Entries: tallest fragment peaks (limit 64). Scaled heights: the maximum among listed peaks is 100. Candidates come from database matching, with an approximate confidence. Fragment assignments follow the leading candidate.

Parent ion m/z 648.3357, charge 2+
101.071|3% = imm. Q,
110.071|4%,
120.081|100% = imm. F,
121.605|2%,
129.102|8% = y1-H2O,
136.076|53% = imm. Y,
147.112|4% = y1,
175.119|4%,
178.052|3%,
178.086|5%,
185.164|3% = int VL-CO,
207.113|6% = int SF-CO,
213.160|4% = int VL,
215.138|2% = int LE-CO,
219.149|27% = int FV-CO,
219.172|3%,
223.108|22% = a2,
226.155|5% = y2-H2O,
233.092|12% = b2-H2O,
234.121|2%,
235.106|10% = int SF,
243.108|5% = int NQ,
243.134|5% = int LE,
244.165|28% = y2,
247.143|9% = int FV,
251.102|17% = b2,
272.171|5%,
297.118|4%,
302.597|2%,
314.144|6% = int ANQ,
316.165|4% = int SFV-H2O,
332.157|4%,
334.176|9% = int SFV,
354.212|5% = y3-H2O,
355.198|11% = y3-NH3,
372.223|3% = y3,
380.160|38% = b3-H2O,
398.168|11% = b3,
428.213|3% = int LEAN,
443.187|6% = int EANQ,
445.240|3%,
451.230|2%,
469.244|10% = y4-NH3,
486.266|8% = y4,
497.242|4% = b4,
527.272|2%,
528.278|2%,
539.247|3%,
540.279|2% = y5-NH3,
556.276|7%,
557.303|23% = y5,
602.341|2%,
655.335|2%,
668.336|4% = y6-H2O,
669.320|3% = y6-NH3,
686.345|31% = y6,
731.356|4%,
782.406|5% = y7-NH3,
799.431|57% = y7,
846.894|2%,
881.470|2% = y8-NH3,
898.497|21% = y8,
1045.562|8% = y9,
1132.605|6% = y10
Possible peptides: {"YSFVLEANQPK": "99%"}
Modifications: none | Mass error: +0.8 ppm | Matched intensity: 90% | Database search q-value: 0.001

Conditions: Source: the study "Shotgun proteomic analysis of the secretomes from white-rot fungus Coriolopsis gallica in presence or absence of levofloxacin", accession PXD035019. organism=Coriolopsis gallica. The study tests whether the white-rot fungus Coriolopsis gallica degrades the fluoroquinolone antibiotic levofloxacin and which secreted enzymes may be involved. Secretomes of liquid cultures grown with or without levofloxacin (biological triplicates) were compared by shotgun proteomics. Sample details: strain: CLBE55 (BRFM 3473); material: culture supernatant (secretome); medium: M7 medium with 300 µM CuSO4. Digestion protease: trypsin. MS instrument: Q Exactive HF.